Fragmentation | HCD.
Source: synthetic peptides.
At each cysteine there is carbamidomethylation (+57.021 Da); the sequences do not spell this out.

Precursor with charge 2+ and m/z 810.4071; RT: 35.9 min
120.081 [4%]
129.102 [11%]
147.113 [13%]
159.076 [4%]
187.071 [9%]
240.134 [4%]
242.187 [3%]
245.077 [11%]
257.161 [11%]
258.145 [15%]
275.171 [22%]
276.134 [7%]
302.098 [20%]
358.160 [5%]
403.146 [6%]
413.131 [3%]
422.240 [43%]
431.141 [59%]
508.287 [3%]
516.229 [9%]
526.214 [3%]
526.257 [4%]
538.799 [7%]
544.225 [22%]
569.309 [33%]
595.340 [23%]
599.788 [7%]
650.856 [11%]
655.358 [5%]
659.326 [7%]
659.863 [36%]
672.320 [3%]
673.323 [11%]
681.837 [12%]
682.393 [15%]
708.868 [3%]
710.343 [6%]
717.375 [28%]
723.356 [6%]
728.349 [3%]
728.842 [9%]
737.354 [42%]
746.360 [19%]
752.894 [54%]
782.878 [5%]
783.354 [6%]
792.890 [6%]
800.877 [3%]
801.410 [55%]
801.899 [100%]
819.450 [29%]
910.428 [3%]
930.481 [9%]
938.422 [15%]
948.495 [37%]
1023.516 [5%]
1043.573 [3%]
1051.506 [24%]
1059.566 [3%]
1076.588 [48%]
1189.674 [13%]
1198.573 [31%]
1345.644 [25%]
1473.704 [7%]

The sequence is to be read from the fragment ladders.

Neutral mass 1618.800 Da (precursor m/z 810.4071, 2+).

y ladder (C-terminus first), start = water + proton (19.018):
y1 147.113: +128.095 = K
y2 275.171: +128.058 = Q
y3 422.240: +147.069 = F
y4 569.309: +147.069 = F
y5 682.393: +113.084 = L/I
y6 819.450: +137.057 = H
y7 948.495: +129.045 = E
y8 1076.588: +128.093 = K
y9 1189.674: +113.086 = L/I
From the last y ion to the whole peptide (MH+): 430.13 = an unresolved gap

b ions: N-terminus first, starting mass one proton (1.007):
b ion 187.071: +186.064 = maybe W, or A + D, or E + G; order not shown
b ion 302.098: +115.027 = D
b ion 431.141: +129.043 = E
b ion 544.225: +113.084 = L/I
b ion 672.320: +128.095 = K
b ion 938.422: +266.102 = maybe E + H; order not shown
b ion 1051.506: +113.084 = L/I
b ion 1198.573: +147.067 = F
b ion 1345.644: +147.071 = F
b ion 1473.704: +128.060 = Q
Subtracting water and the last b ion from MH+: 128.09 = K

Putting the steps together: <186.064>DELKEHLFFQK. This is not a full sequence. L is written for L/I.

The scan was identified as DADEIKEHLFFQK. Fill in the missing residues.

DA weighs 186.064, for the gap of 186.064.
Calculated mass 1618.799 Da; observed 1618.800 Da.

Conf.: 0.99
Annotation: 120.081: F immonium, 129.102: y_1-H2O, 147.113: y_1, 159.076: a_2, 187.071: b_2, 242.187: internal IK, 245.077: internal DE, 257.161: y_2-H2O, 258.145: y_2-NH3, 275.171: y_2, 276.134: internal FQ, 302.098: b_3, 358.160: internal DEI, 403.146: a_4, 413.131: b_4-H2O, 422.240: y_3, 431.141: b_4, 508.287: internal IKEH, 516.229: a_5, 526.214: b_5-H2O, 526.257: b_9++, 538.799: y_8++, 544.225: b_5, 569.309: y_4, 595.340: y_9++, 599.788: b_10++, 650.856: y_10-H2O++, 659.863: y_10++, 672.320: b_6, 673.323: b_11++, 682.393: y_5, 708.868: y_11-NH3++, 717.375: y_11++, 728.349: b_12-H2O++, 728.842: b_12-NH3++, 737.354: b_12++, 752.894: y_12++, 783.354: b_7-H2O, 801.410: p-H2O++, 801.899: p-NH3++, 819.450: y_6, 910.428: a_8, 930.481: y_7-H2O, 938.422: b_8, 948.495: y_7, 1023.516: a_9, 1051.506: b_9, 1059.566: y_8-NH3, 1076.588: y_8, 1189.674: y_9, 1198.573: b_10, 1345.644: b_11, 1473.704: b_12